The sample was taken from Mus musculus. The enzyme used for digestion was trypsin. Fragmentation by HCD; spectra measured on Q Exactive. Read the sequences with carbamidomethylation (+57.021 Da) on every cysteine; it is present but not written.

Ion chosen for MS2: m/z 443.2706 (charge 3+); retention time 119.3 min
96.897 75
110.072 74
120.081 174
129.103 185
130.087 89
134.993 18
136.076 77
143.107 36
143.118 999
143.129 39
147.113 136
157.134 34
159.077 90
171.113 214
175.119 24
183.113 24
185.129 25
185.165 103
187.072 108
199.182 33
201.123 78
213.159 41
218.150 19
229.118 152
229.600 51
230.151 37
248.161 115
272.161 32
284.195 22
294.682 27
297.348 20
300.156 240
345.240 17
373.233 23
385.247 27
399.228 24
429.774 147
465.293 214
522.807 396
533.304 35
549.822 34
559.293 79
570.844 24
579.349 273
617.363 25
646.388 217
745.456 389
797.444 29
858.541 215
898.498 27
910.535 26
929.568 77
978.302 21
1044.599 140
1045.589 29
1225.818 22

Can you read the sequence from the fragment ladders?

The precursor sits at m/z 443.2706 with charge 3+, so the neutral mass is 1326.790 Da.

y-ion ladder, read starting at the C-terminus, from H2O plus a proton (19.018):
y1 147.113: +128.095 = K
y2 248.161: +101.048 = T
y4 533.304: +285.143 = a gap (could be E + R, or V + W, in either order)
y5 646.388: +113.084 = L/I
y6 745.456: +99.068 = V
y7 858.541: +113.085 = L/I
y9 1044.599: +186.058 = a gap (could be A + D, or E + G, in either order)
Subtracting the last y ion from MH+: 283.20 = a stretch of undetermined residues

Series: b; read from: N-terminus; start: a proton (1.007):
b2 171.113: +170.106 = a gap (could be A + V, or G + L/I, in either order)
b3 284.195: +113.082 = L/I
b4 399.228: +115.033 = maybe D

The complement of y 858.541 lies 71.04 from b 399.228: A

Partial sequence: <170.106>L<115.033>ALVL<285.143>TK. Each L may be isoleucine.

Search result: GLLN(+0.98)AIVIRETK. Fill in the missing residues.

The gap of 170.106 is GL, calculated 170.106.
The gap of 115.033 is N(+0.98), calculated 115.027.
The gap of 285.143 is RE, calculated 285.144.
Whole peptide: calculated 1326.787 Da, measured 1326.790.

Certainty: 0.99
Explained peaks: y1-H2O+ = 129.10; y1-NH3+ = 130.09; a2+ = 143.12; y1+ = 147.11; int. AI-CO = 157.13; int. N(+0.98)A-CO = 159.08; b2+ = 171.11; int. AI = 185.13; int. IV-CO = 185.17; int. N(+0.98)A = 187.07; int. LN(+0.98)-CO = 201.12; int. IV = 213.16; int. LN(+0.98) = 229.12; y2-H2O+ = 230.15; y2+ = 248.16; b3+ = 284.20; int. LN(+0.98)A = 300.16; y6++ = 373.23; b4+ = 399.23; y7++ = 429.77; y8++ = 465.29; y9++ = 522.81; y4+ = 533.30; y10++ = 579.35; y5+ = 646.39; y6+ = 745.46; y7+ = 858.54; y9+ = 1044.60